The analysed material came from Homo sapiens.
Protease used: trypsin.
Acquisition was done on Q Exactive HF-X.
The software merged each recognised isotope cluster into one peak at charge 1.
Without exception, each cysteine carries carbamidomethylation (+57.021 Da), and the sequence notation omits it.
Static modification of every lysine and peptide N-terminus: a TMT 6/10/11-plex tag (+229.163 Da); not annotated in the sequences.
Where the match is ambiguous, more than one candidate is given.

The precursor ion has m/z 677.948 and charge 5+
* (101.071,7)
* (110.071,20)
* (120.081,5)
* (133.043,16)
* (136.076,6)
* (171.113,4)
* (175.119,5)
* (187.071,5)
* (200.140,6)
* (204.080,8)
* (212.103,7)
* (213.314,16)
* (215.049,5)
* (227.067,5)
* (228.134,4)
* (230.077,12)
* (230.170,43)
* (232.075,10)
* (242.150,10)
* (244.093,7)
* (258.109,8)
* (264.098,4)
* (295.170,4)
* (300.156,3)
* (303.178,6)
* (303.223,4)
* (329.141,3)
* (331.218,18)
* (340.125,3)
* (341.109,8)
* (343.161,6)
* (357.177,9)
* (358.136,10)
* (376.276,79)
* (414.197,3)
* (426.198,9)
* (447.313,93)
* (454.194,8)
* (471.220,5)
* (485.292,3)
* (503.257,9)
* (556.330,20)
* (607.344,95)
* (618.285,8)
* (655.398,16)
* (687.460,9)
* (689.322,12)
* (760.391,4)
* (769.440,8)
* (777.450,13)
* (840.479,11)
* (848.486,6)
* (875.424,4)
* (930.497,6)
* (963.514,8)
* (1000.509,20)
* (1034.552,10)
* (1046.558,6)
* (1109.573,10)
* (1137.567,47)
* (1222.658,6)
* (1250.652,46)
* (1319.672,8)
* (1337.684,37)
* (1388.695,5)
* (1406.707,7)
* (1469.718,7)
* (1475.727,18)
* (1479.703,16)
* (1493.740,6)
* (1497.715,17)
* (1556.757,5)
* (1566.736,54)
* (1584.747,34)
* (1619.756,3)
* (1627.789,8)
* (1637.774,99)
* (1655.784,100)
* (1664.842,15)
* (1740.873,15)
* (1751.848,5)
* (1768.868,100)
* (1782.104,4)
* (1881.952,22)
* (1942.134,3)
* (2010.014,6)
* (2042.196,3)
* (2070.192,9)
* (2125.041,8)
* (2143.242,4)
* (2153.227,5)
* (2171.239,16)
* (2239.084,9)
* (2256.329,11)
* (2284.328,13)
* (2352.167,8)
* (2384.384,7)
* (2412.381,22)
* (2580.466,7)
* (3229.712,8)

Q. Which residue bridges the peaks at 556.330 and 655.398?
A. Taking the difference yields 99.068, in agreement with valine (V), residue mass 99.068.

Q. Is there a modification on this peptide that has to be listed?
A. None to report.

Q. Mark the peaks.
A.
  376.276 y1 +K
  447.313 y2 +A
  607.344 y3 +C
  777.450 y5 +VA
  848.486 y6 +A
  963.514 y7 +D
  1034.552 y8 +A
  331.218 b1 +T
  485.292 b3 +PG
  556.330 b4 +A
  655.398 b5 +V
  769.440 b6 +N
  840.479 b7 +A
  1000.509 b8 +C
  1137.567 b9 +H
  1250.652 b10 +L
  1337.684 b11 +S
  1497.715 b12 +C
  1584.747 b13 +S
  1655.784 b14 +A
  1768.868 b15 +L
  1881.952 b16 +L
  2010.014 b17 +Q
  2125.041 b18 +D
  2239.084 b19 +N
  2352.167 b20 +I
  1319.672 b11-H2O
  1566.736 b13-H2O
  1637.774 b14-H2O
  1751.848 b15-NH3
  303.223 a1
  1109.573 a9
  1222.658 a10
  1469.718 a12
  1556.757 a13
  1627.789 a14
  1740.873 a15
  171.113 internal-AV
  187.071 internal-AD
  200.140 internal-NI-CO
  204.080 internal-AC-CO
  228.134 internal-NI
  230.077 internal-DN
  232.075 internal-AC
  242.150 internal-LQ
  244.093 internal-QD
  258.109 internal-ADA
  300.156 internal-IAD
  343.161 internal-DNI
  357.177 internal-LQD
  358.136 internal-QDN
  414.197 internal-DNIA
  471.220 internal-LQDN
  101.071 immonium Q
  110.071 immonium H
  133.043 immonium C(cam)
  230.170 whole tag

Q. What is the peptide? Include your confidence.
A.
  TPGAVNACHLSCSALLQDNIADAVACAK [near certain, 99%]

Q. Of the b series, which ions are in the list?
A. b1, b3, b4, b5, b6, b7, b8, b9, b10, b11, b12, b13, b14, b15, b16, b17, b18, b19 and b20.

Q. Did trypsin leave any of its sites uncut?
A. Missed sites: 0.

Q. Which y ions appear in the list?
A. y1, y2, y3, y5, y6, y7 and y8.

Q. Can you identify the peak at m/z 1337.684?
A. At m/z 1337.684 the ion is b11, which denotes the first 11 residues (TPGAVNACHLS), charge 1+.